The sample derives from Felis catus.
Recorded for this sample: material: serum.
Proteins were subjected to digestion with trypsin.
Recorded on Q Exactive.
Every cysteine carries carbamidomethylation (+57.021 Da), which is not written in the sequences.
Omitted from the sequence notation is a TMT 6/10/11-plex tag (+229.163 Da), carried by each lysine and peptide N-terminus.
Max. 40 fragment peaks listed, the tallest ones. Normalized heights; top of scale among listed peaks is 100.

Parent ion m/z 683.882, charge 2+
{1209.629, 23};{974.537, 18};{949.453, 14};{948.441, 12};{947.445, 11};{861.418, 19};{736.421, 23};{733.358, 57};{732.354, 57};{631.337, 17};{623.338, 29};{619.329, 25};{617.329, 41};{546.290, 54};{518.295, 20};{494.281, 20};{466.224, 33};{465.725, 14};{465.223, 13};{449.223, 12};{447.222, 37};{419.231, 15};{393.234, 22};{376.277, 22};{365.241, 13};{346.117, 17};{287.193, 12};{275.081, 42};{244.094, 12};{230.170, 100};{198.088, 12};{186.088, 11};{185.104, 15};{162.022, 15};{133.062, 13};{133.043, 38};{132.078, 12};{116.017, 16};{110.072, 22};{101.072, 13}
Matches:
1) YTHLSCK (secure, 98%)
Elemental formula: C55[13C]8H101N13[15N]2O16S; Theoretical neutral mass: 1365.7481 Da; Share of listed intensity explained: 35%; Bond coverage: 5 of 6; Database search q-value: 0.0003; Protein match: Acrosin (CFI, A0ABI7ZBP8); Species: Felis catus; Precursor neutral mass: 1365.749 Da; Stretches of unproven order: S5-C6
Marked peaks:
230.170  cleaved tag
133.043  immonium C(cam)
623.338  y3
736.421  y4
376.277  y1
110.072  immonium H
393.234  b1
518.295  y2-H2O
494.281  b2
974.537  y6
631.337  b3
365.241  a1